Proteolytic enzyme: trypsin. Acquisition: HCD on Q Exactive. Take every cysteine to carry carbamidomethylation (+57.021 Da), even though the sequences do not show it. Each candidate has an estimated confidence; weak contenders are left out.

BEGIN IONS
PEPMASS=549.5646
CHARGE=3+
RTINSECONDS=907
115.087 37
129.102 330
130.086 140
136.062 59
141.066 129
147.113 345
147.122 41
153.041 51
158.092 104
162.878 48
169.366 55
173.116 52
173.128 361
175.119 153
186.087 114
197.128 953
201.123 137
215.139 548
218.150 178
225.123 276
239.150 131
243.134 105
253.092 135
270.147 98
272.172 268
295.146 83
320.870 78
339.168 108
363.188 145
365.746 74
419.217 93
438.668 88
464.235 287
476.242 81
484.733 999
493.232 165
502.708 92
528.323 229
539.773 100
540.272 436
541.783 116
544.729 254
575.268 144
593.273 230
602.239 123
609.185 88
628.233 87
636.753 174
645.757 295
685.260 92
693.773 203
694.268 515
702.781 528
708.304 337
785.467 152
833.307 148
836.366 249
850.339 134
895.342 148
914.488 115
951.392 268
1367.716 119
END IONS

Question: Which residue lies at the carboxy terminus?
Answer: K, that is, lysine.

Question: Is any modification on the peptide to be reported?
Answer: Yes. The peptide carries the following: deamidation on N5.

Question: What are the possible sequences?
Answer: ELNSN[Deamidated]HDGADETSEK (prob. 98%)

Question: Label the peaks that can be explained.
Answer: 147.11 -> y1 +K | 363.19 -> y3 +SE | 464.24 -> y4 +T | 593.27 -> y5 +E | 708.30 -> y6 +D | 836.37 -> y8 +GA | 951.39 -> y9 +D | 544.73 -> y10++ +H | 602.24 -> y11++ +N[Deamidated] | 645.76 -> y12++ +S | 702.78 -> y13++ +N | 243.13 -> b2 +EL | 129.10 -> y1-H2O | 130.09 -> y1-NH3 | 575.27 -> y5-H2O | 636.75 -> y12-H2O++ | 693.77 -> y13-H2O++ | 694.27 -> y13-NH3++ | 225.12 -> b2-H2O | 339.17 -> b3-H2O | 850.34 -> b8-H2O | 215.14 -> a2 | 253.09 -> internal N[Deamidated]H

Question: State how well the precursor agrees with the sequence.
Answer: The calculated m/z is 549.5641, so the error is +1.0 ppm.

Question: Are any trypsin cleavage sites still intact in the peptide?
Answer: None were missed.

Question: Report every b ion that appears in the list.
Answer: b2.

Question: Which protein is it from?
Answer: Isoform 2 of Protein SET (Set, Q9EQU5-2), residues 12 to 26.